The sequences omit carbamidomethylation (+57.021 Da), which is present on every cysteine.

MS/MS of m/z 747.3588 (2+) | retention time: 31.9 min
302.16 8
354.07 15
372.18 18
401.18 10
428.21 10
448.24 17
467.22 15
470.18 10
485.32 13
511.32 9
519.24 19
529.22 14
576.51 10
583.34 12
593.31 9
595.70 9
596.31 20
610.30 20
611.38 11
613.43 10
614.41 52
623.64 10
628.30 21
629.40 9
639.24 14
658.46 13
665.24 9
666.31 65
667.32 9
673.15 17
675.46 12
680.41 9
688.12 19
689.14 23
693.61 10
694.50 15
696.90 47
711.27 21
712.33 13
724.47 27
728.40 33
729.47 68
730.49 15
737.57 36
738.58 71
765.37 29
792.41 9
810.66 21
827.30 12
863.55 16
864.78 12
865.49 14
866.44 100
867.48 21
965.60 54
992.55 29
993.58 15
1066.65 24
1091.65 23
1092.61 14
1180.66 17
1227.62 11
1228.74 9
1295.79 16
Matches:
* TPDNTVTVFAGQ(deam)DK - 95%
Modified residues: deamidation on Q12; Elemental formula: C64H100N16O25; Mass error: -1.0 ppm; Matched intensity: 49%; Cleavages seen: 9 of 13; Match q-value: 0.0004; Protein: Bacilliredoxin BrxA (brxA, P54170); Neutral mass: 1492.703 Da; Stretches of unproven order: P2-D3, G11-K14
Assigned peaks: b4 = 428.21 | y4 = 448.24 | b5-H2O = 511.32 | y5 = 519.24 | b5 = 529.22 | b6-H2O = 610.30 | b6 = 628.30 | b6 isotope = 629.40 | y6 = 666.31 | y6 isotope = 667.32 | y13++ = 696.90 | b7-H2O = 711.27 | b7 = 729.47 | b7 isotope = 730.49 | p-H2O++ = 738.58 | y7 = 765.37 | y8 = 866.44 | y8 isotope = 867.48 | y9 = 965.60 | y10 = 1066.65 | y11 = 1180.66

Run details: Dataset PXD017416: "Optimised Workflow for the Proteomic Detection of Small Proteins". Species sampled: Bacillus subtilis subsp. subtilis str. 168. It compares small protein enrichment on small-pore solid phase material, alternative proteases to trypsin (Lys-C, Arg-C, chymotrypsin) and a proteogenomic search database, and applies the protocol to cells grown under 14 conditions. Sample details: strain: 168 trp+; material: cells (intracellular proteins); extract: Lys-C digest; method: LTQ Orbitrap Elite, CID. Protease for the digest: trypsin. Fragmented using CID. Low-resolution MS/MS; allow 0.5 m/z on fragment masses.